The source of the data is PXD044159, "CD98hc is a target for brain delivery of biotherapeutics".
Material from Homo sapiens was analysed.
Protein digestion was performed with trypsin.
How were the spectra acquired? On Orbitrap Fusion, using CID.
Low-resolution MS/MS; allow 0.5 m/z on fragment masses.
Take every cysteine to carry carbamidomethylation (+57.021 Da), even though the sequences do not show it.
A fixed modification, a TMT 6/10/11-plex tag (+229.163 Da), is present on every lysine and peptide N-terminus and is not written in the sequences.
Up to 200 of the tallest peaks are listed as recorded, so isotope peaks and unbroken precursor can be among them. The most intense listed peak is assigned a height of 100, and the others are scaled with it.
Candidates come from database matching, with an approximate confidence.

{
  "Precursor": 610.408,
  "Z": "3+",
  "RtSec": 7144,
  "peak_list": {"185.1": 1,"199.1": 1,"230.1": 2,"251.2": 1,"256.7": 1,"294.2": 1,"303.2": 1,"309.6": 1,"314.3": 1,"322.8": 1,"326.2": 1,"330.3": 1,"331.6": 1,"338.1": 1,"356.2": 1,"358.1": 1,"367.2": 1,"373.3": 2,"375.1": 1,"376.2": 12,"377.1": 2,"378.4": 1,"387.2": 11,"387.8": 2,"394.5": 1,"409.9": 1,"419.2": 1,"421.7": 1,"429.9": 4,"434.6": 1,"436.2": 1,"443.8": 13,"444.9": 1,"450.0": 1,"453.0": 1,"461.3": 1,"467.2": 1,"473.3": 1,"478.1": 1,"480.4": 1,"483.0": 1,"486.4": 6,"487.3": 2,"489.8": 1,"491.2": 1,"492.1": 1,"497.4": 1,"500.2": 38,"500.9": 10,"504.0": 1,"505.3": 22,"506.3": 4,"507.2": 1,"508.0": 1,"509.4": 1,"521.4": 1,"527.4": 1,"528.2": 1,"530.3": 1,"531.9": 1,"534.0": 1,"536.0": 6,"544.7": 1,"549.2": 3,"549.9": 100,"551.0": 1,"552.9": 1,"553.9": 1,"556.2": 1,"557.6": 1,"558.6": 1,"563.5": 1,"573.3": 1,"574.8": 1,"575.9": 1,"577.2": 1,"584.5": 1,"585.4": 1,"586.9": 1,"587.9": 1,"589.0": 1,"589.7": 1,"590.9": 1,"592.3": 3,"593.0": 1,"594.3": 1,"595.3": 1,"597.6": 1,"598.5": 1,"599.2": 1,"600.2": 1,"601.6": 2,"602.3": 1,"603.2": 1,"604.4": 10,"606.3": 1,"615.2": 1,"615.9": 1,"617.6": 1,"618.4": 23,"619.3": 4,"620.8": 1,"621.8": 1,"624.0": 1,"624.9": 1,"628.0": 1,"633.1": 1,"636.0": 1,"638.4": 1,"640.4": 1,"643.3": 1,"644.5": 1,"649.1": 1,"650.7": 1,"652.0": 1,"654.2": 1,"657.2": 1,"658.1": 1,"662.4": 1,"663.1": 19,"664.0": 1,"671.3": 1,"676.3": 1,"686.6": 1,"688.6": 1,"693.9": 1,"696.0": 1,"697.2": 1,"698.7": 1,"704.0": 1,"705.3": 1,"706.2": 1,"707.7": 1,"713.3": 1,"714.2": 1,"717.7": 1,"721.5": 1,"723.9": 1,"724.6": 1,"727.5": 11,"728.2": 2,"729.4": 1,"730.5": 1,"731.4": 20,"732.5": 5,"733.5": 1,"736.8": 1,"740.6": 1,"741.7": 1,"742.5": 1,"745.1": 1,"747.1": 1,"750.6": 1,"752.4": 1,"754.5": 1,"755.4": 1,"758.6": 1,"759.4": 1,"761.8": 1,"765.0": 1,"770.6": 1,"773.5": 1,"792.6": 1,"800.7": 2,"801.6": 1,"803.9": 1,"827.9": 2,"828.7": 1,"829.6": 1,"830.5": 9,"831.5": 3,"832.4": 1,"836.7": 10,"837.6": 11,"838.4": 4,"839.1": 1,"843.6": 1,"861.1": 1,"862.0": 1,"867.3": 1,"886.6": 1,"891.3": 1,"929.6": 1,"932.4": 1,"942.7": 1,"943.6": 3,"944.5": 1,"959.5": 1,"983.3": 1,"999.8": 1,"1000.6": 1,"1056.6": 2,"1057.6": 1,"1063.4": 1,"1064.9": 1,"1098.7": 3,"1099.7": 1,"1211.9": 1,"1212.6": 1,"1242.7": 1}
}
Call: KGEILVIIEK (high)
Formula: C77[13C]12H156N15[15N]3O21; Calculated mass: 1828.2006 Da; Explained intensity: 67%; Backbone bonds with an ion: 7 of 9; Precursor neutral mass: 1828.202 Da
Assigned peaks:
  376.2 y1
  505.3 y2
  618.4 y3
  731.4 y4
  830.5 y5
  943.6 y6
  387.2 b3^2+
  443.8 b4^2+
  500.2 b5^2+
  1098.7 b6
  549.9 b6^2+
  663.1 b8^2+
  727.5 b9^2+
  604.4 precursor-18^3+
  377.1 y1 iso1
  506.3 y2 iso1
  619.3 y3 iso1
  732.5 y4 iso1
  831.5 y5 iso1
  944.5 y6 iso1
  1099.7 b6 iso1